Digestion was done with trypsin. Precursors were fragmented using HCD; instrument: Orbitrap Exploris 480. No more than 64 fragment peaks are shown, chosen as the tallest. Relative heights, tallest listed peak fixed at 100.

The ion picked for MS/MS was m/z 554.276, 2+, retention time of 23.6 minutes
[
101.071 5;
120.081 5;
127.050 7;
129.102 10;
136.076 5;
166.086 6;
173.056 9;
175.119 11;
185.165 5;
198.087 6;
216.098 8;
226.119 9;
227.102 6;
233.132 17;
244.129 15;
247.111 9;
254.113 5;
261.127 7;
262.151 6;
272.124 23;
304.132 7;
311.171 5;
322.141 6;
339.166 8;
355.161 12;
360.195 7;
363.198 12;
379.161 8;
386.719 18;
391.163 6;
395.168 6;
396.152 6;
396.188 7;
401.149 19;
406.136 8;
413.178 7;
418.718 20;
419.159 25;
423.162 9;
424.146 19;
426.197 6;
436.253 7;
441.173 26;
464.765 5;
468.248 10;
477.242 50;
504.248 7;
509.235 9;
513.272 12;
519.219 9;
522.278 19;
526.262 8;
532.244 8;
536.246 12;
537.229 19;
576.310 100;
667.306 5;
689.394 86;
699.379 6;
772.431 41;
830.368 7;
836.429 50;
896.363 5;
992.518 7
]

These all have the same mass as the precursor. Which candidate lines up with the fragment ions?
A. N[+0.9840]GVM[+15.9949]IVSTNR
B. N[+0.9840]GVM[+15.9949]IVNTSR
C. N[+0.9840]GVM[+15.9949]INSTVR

B fits best.

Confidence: 99%
Peak assignments: 175.119 is y1+, 262.151 is y2+, 363.198 is y3+, 477.242 is y4+, 576.310 is y5+, 689.394 is y6+, 836.429 is y7+, 418.718 is y7++, 468.248 is y8++, 992.518 is y9+, 173.056 is b2+, 272.124 is b3+, 419.159 is b4+, 532.244 is b5+, 772.431 is y7-CH4SO+, 386.719 is y7-CH4SO++, 436.253 is y8-CH4SO++, 254.113 is b3-H2O+, 355.161 is b4-CH4SO+, 401.149 is b4-H2O+, 244.129 is a3+, 391.163 is a4+, 504.248 is a5+, 522.278 is p-CH4SO++, 198.087 is internal-NT-H2O, 216.098 is internal-NT, 233.132 is internal-M[+15.9949]I-CO, 247.111 is internal-VM[+15.9949], 261.127 is internal-M[+15.9949]I, 304.132 is internal-GVM[+15.9949], 360.195 is internal-VM[+15.9949]I